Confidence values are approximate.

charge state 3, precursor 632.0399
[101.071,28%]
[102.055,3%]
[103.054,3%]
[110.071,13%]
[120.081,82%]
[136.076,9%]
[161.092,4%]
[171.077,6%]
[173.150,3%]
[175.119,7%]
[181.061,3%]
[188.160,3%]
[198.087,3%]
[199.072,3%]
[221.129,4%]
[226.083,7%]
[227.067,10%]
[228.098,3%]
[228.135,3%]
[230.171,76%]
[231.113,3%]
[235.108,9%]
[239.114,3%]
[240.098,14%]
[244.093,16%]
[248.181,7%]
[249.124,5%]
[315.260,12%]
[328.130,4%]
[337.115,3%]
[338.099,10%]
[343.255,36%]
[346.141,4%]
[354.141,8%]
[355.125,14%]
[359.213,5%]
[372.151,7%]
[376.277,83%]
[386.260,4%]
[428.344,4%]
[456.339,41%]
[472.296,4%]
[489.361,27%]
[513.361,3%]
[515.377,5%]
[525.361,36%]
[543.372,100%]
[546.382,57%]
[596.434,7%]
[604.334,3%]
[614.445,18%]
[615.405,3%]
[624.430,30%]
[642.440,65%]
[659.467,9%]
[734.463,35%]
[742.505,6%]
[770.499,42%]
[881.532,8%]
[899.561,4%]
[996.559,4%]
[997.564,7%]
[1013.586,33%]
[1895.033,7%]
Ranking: {"[+229.1629]-LLSVQQDFTSGLK[+229.1629]": "99%"}
Error: +0.1 ppm
Cleavages seen: 11 of 12
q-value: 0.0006
Protein match: Dysbindin (DTNBP1, Q96EV8)
Protein positions: 9-21
Protein's organism: Homo sapiens
Residues the ladder does not order: T9-S10
Identified fragments:
101.071: immonium Q
120.081: immonium F
221.129: int(FT-CO)
228.135: int(VQ)
230.171: tag ion
231.113: int(FT-H2O)
244.093: int(QD)
249.124: int(FT)
315.260: a1
343.255: b1
372.151: int(QQD)
376.277: y1
428.344: a2
456.339: b2
489.361: y2
515.377: a3
525.361: b3-H2O
543.372: b3
546.382: y3
614.445: a4
615.405: y4-H2O
624.430: b4-H2O
642.440: b4
734.463: y5
742.505: a5
770.499: b5
881.532: y6
996.559: y7
1013.586: b7

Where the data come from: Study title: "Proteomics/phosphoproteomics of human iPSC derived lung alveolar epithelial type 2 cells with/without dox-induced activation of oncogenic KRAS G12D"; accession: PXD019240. Sample: Homo sapiens. Experimental condition: strain: iPSC line with NKX2-1 GFP and SFTPC tdTomato reporters; material: iPSC-derived alveolar epithelial type 2 cells; genotype: doxycycline-inducible KRAS G12D in AAVS1; extract: whole proteome; tmt mix: doxycycline vs vehicle. Proteins were cut into peptides with trypsin. The peptides were measured on Q Exactive HF-X. The peak lists were processed by MaxQuant, which moves fragments of known charge to their 1+ m/z.